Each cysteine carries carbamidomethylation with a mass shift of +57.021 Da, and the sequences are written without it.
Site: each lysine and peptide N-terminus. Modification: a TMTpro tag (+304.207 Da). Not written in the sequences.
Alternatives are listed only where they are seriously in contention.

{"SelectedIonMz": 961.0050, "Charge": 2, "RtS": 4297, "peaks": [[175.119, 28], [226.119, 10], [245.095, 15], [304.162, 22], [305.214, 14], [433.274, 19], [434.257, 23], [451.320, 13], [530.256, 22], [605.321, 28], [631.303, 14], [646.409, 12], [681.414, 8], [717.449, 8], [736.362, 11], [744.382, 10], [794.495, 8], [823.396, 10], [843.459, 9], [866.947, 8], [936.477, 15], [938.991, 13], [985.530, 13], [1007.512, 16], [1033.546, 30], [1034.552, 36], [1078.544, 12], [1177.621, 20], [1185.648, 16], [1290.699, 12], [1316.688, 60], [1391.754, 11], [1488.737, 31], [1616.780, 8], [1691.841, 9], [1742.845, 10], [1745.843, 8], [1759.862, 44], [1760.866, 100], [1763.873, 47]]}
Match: QGDMSLAAVLTPEER (confidence 99%)
Elemental formula: C75[13C]7H138N20[15N]2O28S
Calculated mass: 1919.9947 Da
Mass error: +0.4 ppm
Explained intensity: 49%
Cleavages seen: 12 of 14
Source protein: EPM2A-interacting protein 1 (Epm2aip1, Q8VEH5)
Location: 83-97
Organism: Mus musculus
Order not fixed by the main ion series: G2-D3, P12-E13
Interpreted peaks:
175.119 → y1
304.162 → y2
530.256 → y4
631.303 → y5
744.382 → y6
843.459 → y7
985.530 → y9
1185.648 → y11
1316.688 → y12
1488.737 → y14
433.274 → b1
605.321 → b3
736.362 → b4
823.396 → b5
936.477 → b6
1007.512 → b7
1078.544 → b8
1177.621 → b9
1290.699 → b10
1391.754 → b11
305.214 → tag ion

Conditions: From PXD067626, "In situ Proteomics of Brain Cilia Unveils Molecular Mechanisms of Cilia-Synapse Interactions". Species sampled: Mus musculus. Sample conditions: extract: streptavidin-enriched biotinylated proteins; fraction: fraction 4. The sample was digested using trypsin. MS/MS fragmentation: HCD.